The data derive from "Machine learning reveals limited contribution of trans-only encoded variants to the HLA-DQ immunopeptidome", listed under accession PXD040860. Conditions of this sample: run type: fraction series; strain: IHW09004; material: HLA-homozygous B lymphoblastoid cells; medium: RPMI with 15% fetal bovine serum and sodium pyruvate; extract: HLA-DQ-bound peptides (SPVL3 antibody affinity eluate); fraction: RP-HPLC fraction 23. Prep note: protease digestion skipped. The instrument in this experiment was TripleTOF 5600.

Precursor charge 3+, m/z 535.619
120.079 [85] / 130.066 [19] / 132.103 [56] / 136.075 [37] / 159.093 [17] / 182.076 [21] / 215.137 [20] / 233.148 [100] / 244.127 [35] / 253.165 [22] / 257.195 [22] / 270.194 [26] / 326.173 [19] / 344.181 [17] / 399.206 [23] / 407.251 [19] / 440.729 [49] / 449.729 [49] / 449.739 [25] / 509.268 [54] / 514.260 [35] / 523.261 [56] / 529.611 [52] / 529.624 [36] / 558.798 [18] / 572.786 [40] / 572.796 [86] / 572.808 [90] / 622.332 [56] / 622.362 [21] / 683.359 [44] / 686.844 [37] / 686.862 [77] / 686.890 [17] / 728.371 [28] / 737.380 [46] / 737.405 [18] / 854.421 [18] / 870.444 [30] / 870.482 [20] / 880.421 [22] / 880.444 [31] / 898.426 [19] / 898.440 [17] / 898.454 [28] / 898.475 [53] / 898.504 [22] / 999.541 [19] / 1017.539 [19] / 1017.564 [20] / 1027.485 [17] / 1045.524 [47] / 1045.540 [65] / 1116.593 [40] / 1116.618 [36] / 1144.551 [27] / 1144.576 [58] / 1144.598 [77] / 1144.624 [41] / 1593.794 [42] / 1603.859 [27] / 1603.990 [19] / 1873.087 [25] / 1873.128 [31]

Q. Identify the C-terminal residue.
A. L/I, leucine or isoleucine.

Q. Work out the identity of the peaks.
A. F immonium 120.079; y1 132.103; y2-H2O 215.137; y2 233.148; b2-NH3 253.165; b2 270.194; y3-H2O 344.181; b6++ 399.206; b3 407.251; b7-H2O++ 440.729; b7++ 449.729; b8-H2O++ 514.260; b8++ 523.261; parent-H2O+++ 529.611; b9++ 572.796; b10++ 622.332; b5 683.359; b11++ 686.862; b12-H2O++ 728.371; b12++ 737.380; b7-H2O 880.444; b7 898.454; a8 1017.539; b8 1045.524; a9 1116.593; b9 1144.598

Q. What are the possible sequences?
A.
1) IRHFENTFVVETL (firm)